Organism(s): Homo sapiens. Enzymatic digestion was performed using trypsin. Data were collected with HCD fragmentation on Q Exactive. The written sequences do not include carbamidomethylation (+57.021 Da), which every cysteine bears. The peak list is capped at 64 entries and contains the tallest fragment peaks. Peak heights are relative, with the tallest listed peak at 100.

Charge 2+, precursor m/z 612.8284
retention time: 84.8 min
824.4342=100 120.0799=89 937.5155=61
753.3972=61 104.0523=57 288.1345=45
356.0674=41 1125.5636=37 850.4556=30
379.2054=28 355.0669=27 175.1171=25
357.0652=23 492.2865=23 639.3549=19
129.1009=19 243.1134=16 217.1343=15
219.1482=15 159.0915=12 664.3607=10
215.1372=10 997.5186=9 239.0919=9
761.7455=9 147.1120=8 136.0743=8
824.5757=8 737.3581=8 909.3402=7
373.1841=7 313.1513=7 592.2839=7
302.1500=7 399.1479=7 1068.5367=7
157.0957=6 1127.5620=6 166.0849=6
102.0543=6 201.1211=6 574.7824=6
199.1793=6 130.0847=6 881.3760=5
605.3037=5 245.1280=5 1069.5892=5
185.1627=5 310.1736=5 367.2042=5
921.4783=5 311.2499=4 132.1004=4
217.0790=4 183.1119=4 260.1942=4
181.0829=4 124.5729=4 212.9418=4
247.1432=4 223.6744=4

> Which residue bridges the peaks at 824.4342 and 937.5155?
Observed difference: 113.0813. Matching residue: leucine or isoleucine (L/I). Residue mass: 113.0841.

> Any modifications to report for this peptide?
No, none.

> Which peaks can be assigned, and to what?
[(104.05, "immonium M"), (120.08, "immonium F"), (129.10, "a2"), (157.10, "b2"), (175.12, "y1"), (217.13, "int. ML-CO"), (245.13, "int. ML"), (288.13, "b3"), (302.15, "int. GML"), (373.18, "int. GMLA"), (379.21, "y3"), (492.29, "y4"), (639.35, "y5"), (753.40, "y6"), (824.43, "y7"), (937.52, "y8")]

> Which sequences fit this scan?
VGMLANFLGFR (prob. 99%)

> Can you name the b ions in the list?
b2 and b3.

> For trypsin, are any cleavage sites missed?
No, none.